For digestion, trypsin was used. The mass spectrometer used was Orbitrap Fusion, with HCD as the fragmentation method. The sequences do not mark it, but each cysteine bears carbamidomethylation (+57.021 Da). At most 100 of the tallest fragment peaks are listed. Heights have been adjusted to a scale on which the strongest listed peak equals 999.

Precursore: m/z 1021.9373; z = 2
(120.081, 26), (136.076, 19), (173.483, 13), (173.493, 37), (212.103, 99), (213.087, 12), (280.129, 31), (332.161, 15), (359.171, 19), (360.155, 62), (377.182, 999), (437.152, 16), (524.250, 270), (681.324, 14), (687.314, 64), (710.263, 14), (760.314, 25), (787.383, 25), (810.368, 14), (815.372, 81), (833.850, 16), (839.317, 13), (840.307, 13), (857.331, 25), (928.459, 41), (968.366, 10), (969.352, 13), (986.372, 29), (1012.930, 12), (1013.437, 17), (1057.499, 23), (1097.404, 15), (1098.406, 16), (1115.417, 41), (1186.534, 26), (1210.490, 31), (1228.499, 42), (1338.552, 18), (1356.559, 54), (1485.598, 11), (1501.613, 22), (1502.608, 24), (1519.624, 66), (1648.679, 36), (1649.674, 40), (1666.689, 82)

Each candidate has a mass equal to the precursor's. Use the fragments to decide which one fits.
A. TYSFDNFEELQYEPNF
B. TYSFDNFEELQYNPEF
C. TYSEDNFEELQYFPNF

C
The counts of b and y ions that match are 3 for A, 0 for B and 16 for C.

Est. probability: 99%
Assignments: F immonium at 120.081 | Y immonium at 136.076 | int. PN at 212.103 | y_2+ at 280.129 | y_3-H2O+ at 359.171 | y_3-NH3+ at 360.155 | y_3+ at 377.182 | y_4+ at 524.250 | y_5+ at 687.314 | b_6+ at 710.263 | y_6+ at 815.372 | b_7-H2O+ at 839.317 | b_7-NH3+ at 840.307 | b_7+ at 857.331 | y_7+ at 928.459 | b_8-H2O+ at 968.366 | b_8-NH3+ at 969.352 | b_8+ at 986.372 | prec-H2O++ at 1012.930 | prec-H2O++ isotope at 1013.437 | y_8+ at 1057.499 | b_9-H2O+ at 1097.404 | b_9-H2O+ isotope at 1098.406 | b_9+ at 1115.417 | y_9+ at 1186.534 | b_10-H2O+ at 1210.490 | b_10+ at 1228.499 | b_11-H2O+ at 1338.552 | b_11+ at 1356.559 | b_12-H2O+ at 1501.613 | b_12-NH3+ at 1502.608 | b_12+ at 1519.624 | b_13-H2O+ at 1648.679 | b_13-NH3+ at 1649.674 | b_13+ at 1666.689